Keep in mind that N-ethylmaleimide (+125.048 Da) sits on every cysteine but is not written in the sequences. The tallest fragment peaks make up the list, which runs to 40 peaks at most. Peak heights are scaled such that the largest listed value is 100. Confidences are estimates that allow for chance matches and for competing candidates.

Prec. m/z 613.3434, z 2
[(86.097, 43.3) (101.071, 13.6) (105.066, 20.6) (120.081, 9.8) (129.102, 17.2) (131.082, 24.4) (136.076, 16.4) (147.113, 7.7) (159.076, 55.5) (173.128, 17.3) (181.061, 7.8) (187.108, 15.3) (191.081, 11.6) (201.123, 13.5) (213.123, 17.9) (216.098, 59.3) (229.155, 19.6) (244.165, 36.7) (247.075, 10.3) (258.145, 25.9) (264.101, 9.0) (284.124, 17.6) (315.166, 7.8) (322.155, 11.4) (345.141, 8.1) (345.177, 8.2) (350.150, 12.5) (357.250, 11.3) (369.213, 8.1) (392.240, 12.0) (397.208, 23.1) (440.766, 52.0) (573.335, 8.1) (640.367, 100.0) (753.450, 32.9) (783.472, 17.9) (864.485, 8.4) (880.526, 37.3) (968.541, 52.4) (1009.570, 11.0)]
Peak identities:
m/z 86.097: imm(L/I)
m/z 101.071: imm(Q)
m/z 129.102: y1-H2O
m/z 131.082: a2
m/z 147.113: y1
m/z 159.076: b2
m/z 187.108: internal VS
m/z 216.098: internal SQ
m/z 244.165: y2
m/z 258.145: b3
m/z 284.124: internal PAD
m/z 315.166: internal VSQ
m/z 345.177: b4
m/z 357.250: y3
m/z 397.208: internal LPAD
m/z 640.367: y6
m/z 753.450: y7
m/z 864.485: y8-NH3
m/z 968.541: y9
First choice: SAVSQLPADLPK
Probability: 99%
Monoisotopic mass: 1224.6714 Da | Precursor error: +0.7 ppm | Share of listed intensity explained: 63% | Backbone bonds with an ion: 8 of 11 | Protein: ATP synthase subunit d, mitochondrial (atp-5, Q17763) | Protein's organism: Caenorhabditis elegans | Precursor neutral mass: 1224.672 Da | Cleavage: one end was not made by the enzyme | Stretches of unproven order: S1-A2, P7-D9

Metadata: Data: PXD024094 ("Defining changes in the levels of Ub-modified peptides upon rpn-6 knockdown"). The sample was obtained from Caenorhabditis elegans. Sample details: material: whole worms; genotype: wild type; time: day 5 of adulthood; extract: diGly (K-ε-GG) peptide enrichment; treatment: vector RNAi (control). The digesting enzyme was trypsin. Instrument: Q Exactive HF, HCD.